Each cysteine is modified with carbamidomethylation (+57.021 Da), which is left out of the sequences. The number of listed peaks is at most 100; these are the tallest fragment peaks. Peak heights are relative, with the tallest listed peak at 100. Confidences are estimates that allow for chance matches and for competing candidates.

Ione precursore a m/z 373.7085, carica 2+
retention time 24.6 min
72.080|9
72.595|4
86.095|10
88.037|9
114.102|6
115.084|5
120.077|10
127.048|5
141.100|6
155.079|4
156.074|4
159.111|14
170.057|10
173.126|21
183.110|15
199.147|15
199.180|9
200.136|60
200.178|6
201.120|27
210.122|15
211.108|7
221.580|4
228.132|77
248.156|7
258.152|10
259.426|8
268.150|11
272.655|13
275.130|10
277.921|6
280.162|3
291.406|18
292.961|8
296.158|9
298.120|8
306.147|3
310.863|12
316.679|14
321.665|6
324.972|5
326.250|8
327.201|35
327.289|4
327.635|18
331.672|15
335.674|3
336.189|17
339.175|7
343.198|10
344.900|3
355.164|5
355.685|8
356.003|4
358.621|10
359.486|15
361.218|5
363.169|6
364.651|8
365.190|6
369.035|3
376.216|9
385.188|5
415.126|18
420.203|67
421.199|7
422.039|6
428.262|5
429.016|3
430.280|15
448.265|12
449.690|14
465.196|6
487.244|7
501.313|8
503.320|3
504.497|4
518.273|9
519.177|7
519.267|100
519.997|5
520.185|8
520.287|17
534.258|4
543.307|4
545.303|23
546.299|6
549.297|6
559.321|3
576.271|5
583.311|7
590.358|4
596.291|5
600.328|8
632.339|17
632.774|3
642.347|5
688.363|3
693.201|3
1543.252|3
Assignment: NIVGDTK [medium, 70%]
Neutral mass: 745.402 Da
Ion assignments: 248.156 y_2, 420.203 y_4, 519.267 y_5, 316.679 y_6 2+, 228.132 b_2, 327.201 b_3, 210.122 b_2-H2O, 211.108 b_2-NH3, 200.136 a_2, 365.190 prec-NH3 2+, 72.080 imm(V), 86.095 imm(L/I), 88.037 imm(D)

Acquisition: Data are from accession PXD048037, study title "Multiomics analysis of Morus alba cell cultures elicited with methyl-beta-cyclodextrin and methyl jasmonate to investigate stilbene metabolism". Species sampled: Morus alba. The digesting enzyme was trypsin. Instrument used: 6550 iFunnel Q-TOF LC/MS. Fragmentation used: CID.